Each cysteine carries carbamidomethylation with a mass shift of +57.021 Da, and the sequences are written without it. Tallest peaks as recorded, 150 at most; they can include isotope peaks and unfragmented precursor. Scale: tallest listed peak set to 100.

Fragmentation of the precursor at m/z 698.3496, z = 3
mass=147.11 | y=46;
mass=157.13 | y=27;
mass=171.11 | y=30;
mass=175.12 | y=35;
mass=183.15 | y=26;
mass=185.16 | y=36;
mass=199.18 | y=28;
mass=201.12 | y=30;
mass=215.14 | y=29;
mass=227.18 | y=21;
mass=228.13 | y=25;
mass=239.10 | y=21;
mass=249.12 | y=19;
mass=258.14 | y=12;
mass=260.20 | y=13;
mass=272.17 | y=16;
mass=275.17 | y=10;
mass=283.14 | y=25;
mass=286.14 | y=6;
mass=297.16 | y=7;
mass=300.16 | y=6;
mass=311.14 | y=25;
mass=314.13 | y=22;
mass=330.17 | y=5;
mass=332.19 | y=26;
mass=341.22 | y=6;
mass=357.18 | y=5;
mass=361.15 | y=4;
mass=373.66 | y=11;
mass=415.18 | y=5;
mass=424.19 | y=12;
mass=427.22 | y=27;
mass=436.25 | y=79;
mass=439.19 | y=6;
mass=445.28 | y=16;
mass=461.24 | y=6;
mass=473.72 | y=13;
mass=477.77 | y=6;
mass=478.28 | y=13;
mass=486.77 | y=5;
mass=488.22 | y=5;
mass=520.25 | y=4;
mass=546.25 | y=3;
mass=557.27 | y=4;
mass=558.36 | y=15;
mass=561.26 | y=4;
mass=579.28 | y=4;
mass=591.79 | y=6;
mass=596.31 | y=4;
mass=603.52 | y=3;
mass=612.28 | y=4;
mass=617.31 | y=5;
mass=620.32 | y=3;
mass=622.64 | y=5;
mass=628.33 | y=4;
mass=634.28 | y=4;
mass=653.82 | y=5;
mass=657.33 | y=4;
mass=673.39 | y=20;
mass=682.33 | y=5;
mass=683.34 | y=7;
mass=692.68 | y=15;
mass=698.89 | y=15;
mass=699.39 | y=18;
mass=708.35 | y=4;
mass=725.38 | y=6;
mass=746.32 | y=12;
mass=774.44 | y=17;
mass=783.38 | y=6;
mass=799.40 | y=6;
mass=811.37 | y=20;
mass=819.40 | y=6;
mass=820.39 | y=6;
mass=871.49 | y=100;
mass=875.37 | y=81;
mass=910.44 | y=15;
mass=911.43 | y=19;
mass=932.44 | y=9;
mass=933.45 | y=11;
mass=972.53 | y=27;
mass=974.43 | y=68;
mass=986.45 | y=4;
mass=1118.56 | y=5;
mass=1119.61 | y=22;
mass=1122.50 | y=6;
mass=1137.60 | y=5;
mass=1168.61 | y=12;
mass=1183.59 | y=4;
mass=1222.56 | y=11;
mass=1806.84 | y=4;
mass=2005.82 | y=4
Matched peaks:
mz,ion
147.11,y1
332.19,y3
445.28,y4
558.36,y5
673.39,y6
774.44,y7
871.49,y8
436.25,y8++
972.53,y9
486.77,y9++
1119.61,y10
361.15,b3
746.32,b6
373.66,b6++
875.37,b7
974.43,b8
561.26,b9++
1222.56,b10
201.12,y2-NH3
477.77,y9-H2O++
297.16,b3-CH4SO
682.33,b6-CH4SO
811.37,b7-CH4SO
910.44,b8-CH4SO
692.68,prec-NH3+++
199.18,internal-LI-CO
227.18,internal-LI
228.13,internal-IN
249.12,internal-FT
300.16,internal-TPT
314.13,internal-PTD
330.17,internal-TDL
341.22,internal-LIN
415.18,internal-TPTD
427.22,internal-PTDL
Plausible peptides:
* M[+15.9949]NVRDNEVFTPTDLINAK: secure, 99%
Molecular formula: C89H145N25O31S; Error: +0.5 ppm; Matched intensity: 58%; Backbone bonds with an ion: 12 of 17; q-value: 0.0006; Measured neutral mass: 2092.027 Da; Order taken from the database: M1-V3, R4-N6, N16-A17

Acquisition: Digested with trypsin. Instrument: Q Exactive HF.